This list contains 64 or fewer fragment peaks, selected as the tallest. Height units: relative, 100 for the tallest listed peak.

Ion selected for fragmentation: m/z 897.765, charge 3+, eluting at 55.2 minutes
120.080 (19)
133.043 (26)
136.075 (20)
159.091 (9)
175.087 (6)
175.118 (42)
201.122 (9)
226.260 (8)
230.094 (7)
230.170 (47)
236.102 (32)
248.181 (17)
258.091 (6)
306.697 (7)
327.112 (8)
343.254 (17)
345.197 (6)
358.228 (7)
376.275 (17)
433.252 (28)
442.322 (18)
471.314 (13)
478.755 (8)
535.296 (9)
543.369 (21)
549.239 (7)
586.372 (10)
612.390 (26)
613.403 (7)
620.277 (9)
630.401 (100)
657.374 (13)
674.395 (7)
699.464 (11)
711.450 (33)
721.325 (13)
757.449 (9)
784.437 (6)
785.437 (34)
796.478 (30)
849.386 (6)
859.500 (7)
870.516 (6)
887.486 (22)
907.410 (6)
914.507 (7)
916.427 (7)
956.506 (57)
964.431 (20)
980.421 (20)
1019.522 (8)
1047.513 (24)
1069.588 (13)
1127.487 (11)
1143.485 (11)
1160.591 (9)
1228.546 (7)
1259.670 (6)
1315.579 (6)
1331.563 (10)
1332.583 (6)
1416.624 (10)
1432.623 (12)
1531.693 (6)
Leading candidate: (tmt)-LVTSPC(cam)C(cam)IVTSTYGW(ox)TANMER
Chance of being right: 0.80
Competing matches: (tmt)-LVTSPC(cam)C(cam)IVTSTYGWTANM(ox)ER (confidence 0.20)
Species: Homo sapiens
Measured neutral mass: 2690.273 Da
Marked peaks (top candidate): {"175.118": "y1", "549.239": "y4", "620.277": "y5", "721.325": "y6", "980.421": "y8", "1143.485": "y9", "1331.563": "y11", "1432.623": "y12", "1531.693": "y13", "343.254": "b1", "442.322": "b2", "543.369": "b3", "630.401": "b4", "887.486": "b6", "1047.513": "b7", "1160.591": "b8", "1259.670": "b9", "612.390": "b4-H2O", "1019.522": "a7", "133.043": "Imm-C(cam)", "136.075": "Imm-Y", "159.091": "Imm-W", "230.170": "cleaved tag"}

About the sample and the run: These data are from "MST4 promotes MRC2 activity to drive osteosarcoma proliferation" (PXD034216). Sample origin: Homo sapiens. Experimental condition: strain: SaOS-2; material: osteosarcoma cells; tmt mix: MST4 overexpression and empty vector control, three replicates each. The peptides result from digestion with trypsin. For these measurements the instrument was Orbitrap Fusion and fragmentation was done by HCD.